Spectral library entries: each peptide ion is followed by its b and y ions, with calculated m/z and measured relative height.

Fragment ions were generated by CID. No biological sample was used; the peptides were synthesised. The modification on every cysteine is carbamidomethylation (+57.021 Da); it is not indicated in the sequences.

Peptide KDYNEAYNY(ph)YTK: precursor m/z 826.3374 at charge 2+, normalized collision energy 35
244.129 3 b2
248.160 4 y2
361.161 3 b6++
407.193 12 b3
411.224 9 y3
466.184 1 y6++
499.714 2 b8++
501.702 1 y7++
521.235 7 b4
566.223 3 y8++
621.229 13 b9++
623.245 5 y9++
650.278 19 b5
654.253 17 y4
704.776 18 y10++
721.315 24 b6
753.285 17 b11++
762.290 36 y11++
768.296 58 y5
884.378 18 b7
931.360 64 y6
998.421 14 b8
1002.397 100 y7
1131.439 15 y8
1241.451 17 b9
1245.482 26 y9
1404.514 22 b10
1408.546 34 y10
1505.562 20 b11
1523.573 40 y11

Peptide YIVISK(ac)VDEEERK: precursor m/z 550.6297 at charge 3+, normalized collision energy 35
277.155 11 b2
376.223 3 b3
537.775 1 y8++
581.291 7 y9++
637.833 19 y10++
687.367 100 y11++
743.909 3 y12++

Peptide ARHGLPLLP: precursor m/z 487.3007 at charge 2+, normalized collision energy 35
229.155 3 y2
342.239 2 y3
365.204 1 b3
373.227 7 b7++
422.226 1 b4
429.769 100 b8++
439.292 6 y4
451.782 2 y8++
535.310 7 b5
632.363 3 b6
745.447 4 b7
746.456 2 y7
858.531 15 b8